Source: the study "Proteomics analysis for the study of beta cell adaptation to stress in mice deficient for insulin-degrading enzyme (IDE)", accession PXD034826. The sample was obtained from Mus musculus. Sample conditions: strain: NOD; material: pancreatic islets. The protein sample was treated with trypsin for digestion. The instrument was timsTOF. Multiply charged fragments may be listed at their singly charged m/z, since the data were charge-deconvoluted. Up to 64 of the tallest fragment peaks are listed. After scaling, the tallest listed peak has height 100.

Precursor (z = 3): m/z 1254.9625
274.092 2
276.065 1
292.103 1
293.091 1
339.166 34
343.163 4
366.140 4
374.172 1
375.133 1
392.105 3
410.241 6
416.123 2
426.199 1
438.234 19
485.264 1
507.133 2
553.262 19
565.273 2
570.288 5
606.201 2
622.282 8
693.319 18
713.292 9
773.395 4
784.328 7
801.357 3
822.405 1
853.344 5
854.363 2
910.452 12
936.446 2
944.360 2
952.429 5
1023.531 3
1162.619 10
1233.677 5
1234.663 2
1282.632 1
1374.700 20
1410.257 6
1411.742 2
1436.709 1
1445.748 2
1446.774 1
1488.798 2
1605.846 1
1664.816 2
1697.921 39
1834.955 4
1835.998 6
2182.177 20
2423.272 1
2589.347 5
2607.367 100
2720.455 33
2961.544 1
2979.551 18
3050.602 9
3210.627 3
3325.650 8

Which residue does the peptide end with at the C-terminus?
R, that is, arginine.

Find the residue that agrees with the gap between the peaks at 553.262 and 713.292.
That is a gap of 160.030, so it matches cysteine (C) with carbamidomethylation (residue mass 160.031).

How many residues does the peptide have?
33 residues long.

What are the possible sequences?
{"[-17.0265]-QVQVDC[+57.0215]AC[+57.0215]VLPAQEPHLHPLLPDLLNSAVFQDR": "99%"}

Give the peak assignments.
y4	565.273
y7	822.405
y8	936.446
y10	1162.619
y12	1374.700
y15	1697.921
y19	2182.177
y23	2607.367
y24	2720.455
y25(2+)	1410.257
y26	2979.551
y27	3050.602
y28	3210.627
y29	3325.650
b3	339.166
b4	438.234
b5	553.262
b6	713.292
b7	784.328
b8	944.360
y23-18	2589.347
y26-18	2961.544
b30-17(2+)	1664.816
a4	410.241
internal DC[+57.0215]	276.065
internal QVD	343.163
internal VDC[+57.0215]	375.133
internal C[+57.0215]AC[+57.0215]	392.105
internal PAQE	426.199
internal PHLH	485.264
internal DC[+57.0215]AC[+57.0215]	507.133

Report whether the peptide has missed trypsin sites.
Missed sites: 0.

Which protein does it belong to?
UMP-CMP kinase 2, mitochondrial (Cmpk2, Q3U5Q7), residues 184 to 216.

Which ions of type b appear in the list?
b3, b4, b5, b6, b7 and b8.

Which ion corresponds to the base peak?
Peak at m/z 2607.367, assigned y23: the last 23 residues (PAQEPHLHPLLPDLLNSAVFQDR), charge 1+.